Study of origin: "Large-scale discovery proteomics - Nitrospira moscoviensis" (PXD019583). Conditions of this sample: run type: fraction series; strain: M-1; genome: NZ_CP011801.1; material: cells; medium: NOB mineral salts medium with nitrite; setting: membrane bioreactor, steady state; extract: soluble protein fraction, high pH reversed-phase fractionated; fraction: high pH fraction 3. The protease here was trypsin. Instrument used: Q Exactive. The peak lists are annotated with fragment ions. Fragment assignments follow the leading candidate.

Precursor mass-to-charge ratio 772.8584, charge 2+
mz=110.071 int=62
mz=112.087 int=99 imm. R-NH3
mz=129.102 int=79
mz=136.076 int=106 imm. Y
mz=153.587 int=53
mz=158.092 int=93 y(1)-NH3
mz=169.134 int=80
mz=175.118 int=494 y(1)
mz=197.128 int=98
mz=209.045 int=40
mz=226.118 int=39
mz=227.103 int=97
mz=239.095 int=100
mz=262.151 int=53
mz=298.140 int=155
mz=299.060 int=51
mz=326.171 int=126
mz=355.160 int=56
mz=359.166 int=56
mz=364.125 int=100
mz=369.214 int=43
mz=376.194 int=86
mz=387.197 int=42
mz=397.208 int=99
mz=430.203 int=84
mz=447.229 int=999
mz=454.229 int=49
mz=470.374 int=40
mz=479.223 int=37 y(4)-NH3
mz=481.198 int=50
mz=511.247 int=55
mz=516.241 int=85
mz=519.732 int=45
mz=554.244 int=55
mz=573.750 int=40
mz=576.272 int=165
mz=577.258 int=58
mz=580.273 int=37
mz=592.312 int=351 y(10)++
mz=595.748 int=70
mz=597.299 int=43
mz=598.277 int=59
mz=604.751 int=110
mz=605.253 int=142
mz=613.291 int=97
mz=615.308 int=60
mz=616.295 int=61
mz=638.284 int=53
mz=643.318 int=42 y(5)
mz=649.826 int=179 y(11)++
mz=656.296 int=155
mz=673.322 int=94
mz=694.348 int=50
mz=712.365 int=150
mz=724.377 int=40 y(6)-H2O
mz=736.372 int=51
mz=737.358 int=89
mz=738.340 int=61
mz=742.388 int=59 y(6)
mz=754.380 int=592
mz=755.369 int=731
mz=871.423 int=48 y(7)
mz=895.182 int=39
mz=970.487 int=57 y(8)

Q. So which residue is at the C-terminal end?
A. It is arginine (R).

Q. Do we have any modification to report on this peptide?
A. No, none.

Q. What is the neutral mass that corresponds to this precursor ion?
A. 1543.702 Da = 2 × (m/z − 1.00728).

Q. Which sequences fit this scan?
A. MDDGRVEVFTGYR (near certain, 99%)

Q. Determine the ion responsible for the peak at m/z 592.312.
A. The peak at m/z 592.312 is assigned to y(10)++, which represents the last 10 residues (GRVEVFTGYR), charge 2+.

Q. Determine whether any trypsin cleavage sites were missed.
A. 1, located after R5.